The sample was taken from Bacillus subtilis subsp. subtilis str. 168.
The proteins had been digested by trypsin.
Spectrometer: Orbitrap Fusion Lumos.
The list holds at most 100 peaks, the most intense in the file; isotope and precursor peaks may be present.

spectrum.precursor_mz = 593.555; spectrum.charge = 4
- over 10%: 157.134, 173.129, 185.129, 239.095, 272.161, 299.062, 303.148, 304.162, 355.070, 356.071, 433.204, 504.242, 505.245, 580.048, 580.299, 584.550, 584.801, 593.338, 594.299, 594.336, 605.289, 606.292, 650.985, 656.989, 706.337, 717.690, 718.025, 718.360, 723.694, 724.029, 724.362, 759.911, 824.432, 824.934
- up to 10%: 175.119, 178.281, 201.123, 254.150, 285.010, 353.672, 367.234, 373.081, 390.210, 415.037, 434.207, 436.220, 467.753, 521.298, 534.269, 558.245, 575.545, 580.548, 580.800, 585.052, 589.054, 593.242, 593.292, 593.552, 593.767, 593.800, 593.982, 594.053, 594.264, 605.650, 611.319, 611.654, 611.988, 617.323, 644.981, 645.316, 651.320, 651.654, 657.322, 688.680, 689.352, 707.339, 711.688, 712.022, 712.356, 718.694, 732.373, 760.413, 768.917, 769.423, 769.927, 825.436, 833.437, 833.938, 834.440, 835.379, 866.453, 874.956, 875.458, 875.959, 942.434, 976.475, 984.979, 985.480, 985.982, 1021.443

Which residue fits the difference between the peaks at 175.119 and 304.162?
Spacing 129.043 -> glutamate (E), residue mass 129.043.

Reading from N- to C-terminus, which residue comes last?
The residue is arginine (R).

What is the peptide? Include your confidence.
ALSILTVSDHVLTGEETTAEER (near certain, 99%)

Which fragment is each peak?
157.134 a2, 173.129 int LS-CO, 175.119 y1, 185.129 b2, 201.123 int LS, 254.150 b3-H2O, 272.161 b3, 303.148 y5²⁺, 304.162 y2, 353.672 y6²⁺, 367.234 b4-H2O, 433.204 y3, 434.207 y3 isotope, 504.242 y4, 505.245 y4 isotope, 589.054 prec-H2O⁴⁺, 593.552 prec⁴⁺, 593.800 prec⁴⁺ isotope, 594.053 prec⁴⁺ 2nd isotope, 605.289 y5, 606.292 y5 isotope, 706.337 y6, 707.339 y6 isotope, 759.911 b15-H2O²⁺, 760.413 b15-H2O²⁺ isotope, 768.917 b15²⁺, 769.423 b15²⁺ isotope, 769.927 b15²⁺ 2nd isotope, 824.432 b16-H2O²⁺, 824.934 b16-H2O²⁺ isotope, 825.436 b16-H2O²⁺ 2nd isotope, 833.437 b16²⁺, 833.938 b16²⁺ isotope, 834.440 b16²⁺ 2nd isotope, 835.379 y7, 874.956 b17-H2O²⁺, 875.458 b17-H2O²⁺ isotope, 875.959 b17-H2O²⁺ 2nd isotope, 984.979 y18-H2O²⁺, 985.480 y18-H2O²⁺ isotope, 985.982 y18-H2O²⁺ 2nd isotope, 1021.443 y9

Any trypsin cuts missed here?
No missed cleavages.

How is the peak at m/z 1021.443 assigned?
The ion y9 gives the peak at m/z 1021.443; it corresponds to the last 9 residues (GEETTAEER), charge 1+.

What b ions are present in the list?
b2, b3, b15 and b16.